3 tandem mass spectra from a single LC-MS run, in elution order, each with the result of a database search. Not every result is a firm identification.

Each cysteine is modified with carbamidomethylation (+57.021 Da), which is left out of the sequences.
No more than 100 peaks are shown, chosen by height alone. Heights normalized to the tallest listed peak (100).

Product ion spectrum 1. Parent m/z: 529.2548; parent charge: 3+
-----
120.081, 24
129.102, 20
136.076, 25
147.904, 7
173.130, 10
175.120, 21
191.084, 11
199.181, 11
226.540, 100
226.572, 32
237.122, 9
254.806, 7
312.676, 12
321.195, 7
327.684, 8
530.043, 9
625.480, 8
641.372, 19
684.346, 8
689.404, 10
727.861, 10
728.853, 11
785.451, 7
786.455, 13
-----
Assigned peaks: nothing assigned
Peptide: no peptide assigned

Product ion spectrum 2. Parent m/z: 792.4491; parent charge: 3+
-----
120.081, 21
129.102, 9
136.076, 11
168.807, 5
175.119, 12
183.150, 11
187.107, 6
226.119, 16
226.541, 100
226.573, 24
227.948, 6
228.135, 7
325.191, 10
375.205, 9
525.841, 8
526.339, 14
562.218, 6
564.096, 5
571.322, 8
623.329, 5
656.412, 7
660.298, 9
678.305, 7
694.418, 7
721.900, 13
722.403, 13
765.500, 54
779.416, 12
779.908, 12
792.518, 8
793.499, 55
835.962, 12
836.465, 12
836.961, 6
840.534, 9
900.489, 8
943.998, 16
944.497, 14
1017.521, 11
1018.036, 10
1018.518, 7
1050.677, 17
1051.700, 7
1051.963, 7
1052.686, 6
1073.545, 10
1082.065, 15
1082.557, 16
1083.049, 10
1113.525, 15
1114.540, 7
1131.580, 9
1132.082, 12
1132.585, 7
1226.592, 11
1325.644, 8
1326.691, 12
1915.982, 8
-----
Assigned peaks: y_1-H2O at 129.102, imm(Y) at 136.076, y_11 2+ at 525.841, y_7 at 656.412, y_9 at 840.534, y_11 at 1050.677, b_10 at 1113.525, b_11 at 1226.592
Peptide: VYGPDTHITEIVPLALGVAGKPK
Assignment confidence: possible, 60%

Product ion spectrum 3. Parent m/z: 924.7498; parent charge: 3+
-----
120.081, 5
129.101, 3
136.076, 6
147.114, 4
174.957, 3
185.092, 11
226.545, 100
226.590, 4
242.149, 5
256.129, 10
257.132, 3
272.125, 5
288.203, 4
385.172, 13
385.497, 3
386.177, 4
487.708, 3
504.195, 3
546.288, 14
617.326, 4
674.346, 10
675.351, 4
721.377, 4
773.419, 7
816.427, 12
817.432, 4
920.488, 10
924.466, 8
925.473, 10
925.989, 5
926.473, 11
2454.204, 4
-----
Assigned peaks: imm(F) at 120.081, imm(Y) at 136.076, b_2 at 185.092, b_3 at 256.129, b_3 isotope at 257.132, AAE internal at 272.125, y_2 at 288.203, b_4 at 385.172, b_4 isotope at 386.177, y_7 at 816.427, y_7 isotope at 817.432
Peptide: [+42.0106]-AAAEAPCYTVVFDDSSETPSTQDLR
Assignment confidence: possible, 60%

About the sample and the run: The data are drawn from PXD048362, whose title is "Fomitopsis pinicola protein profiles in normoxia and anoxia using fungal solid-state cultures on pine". The sample was prepared from Fomitopsis pinicola. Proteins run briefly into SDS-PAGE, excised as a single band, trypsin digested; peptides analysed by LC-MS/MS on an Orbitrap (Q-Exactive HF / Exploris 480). Digested with trypsin. These spectra were measured on Orbitrap Exploris 480.